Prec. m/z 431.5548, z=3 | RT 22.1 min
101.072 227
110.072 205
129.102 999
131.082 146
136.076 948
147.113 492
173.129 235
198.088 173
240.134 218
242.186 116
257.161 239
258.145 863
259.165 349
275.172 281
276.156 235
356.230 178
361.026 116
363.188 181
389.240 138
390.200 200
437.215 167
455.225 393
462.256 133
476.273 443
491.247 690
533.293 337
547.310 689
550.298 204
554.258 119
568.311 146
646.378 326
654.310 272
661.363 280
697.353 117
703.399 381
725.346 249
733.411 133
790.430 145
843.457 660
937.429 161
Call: LKNPDAYTDQK, confident
Precursor mass error: +1.3 ppm; Protein: DUF342 domain-containing protein (FUT82_06145, A0A0B7GQR1); Neutral mass: 1291.643 Da; Residues the ladder does not order: L1-K2, P4-D5
What each peak is: y1-H2O = 129.10, Imm-Y = 136.08, y2-NH3 = 258.15, y4 = 491.25, y1 = 147.11, int. KNPD = 455.23, y2 = 275.17, y5 = 654.31, y6 = 725.35, y2-H2O = 257.16, Imm-Q = 101.07, b5-H2O = 550.30, y3 = 390.20, b3 = 356.23, y8 = 937.43, b5 = 568.31, b2 = 242.19
Looks chimeric with: QSVASIEK (2+), giving y2 = 276.16, y3 = 389.24, y4 = 476.27, y5 = 547.31, y6 = 646.38, y7 = 733.41

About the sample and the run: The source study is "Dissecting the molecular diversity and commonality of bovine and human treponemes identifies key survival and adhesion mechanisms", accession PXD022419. Experimental condition: organism: Treponema phagedenis; material: cell pellet. Proteins were cut into peptides with trypsin. The spectra were recorded on Q Exactive.